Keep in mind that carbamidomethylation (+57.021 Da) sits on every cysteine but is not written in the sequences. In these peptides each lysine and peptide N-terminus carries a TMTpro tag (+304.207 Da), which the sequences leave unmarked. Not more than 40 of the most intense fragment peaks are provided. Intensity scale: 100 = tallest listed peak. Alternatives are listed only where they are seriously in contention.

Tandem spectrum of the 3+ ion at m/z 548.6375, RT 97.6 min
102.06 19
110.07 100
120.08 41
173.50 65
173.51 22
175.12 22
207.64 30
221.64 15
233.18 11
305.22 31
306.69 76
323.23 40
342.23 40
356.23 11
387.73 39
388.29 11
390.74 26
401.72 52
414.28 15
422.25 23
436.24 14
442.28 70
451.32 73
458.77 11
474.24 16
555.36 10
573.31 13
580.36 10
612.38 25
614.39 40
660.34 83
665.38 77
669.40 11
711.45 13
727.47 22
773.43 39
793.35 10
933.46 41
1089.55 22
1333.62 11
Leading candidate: HIGVCISVANNR
Confidence: 0.50
Runners-up: HLGVCISVANNR (confidence 0.50)
Measured neutral mass: 1642.891 Da
Labelled peaks (best match): y1 = 175.12, y4 = 474.24, y5 = 573.31, y6 = 660.34, y7 = 773.43, y8 = 933.46, y10 = 1089.55, b1 = 442.28, b1²⁺ = 221.64, b2 = 555.36, b3 = 612.38, b3²⁺ = 306.69, b4 = 711.45, b4²⁺ = 356.23, b5²⁺ = 436.24, a1 = 414.28, imm(H) = 110.07, tag ion = 305.22

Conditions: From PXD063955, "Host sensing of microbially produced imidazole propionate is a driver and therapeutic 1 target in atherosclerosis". The sample originates from Mus musculus. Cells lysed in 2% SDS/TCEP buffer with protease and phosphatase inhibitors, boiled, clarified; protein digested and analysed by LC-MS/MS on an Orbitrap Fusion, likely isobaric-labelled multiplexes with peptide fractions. Proteins were cut into peptides with trypsin. Run on Orbitrap Fusion, fragmented with HCD.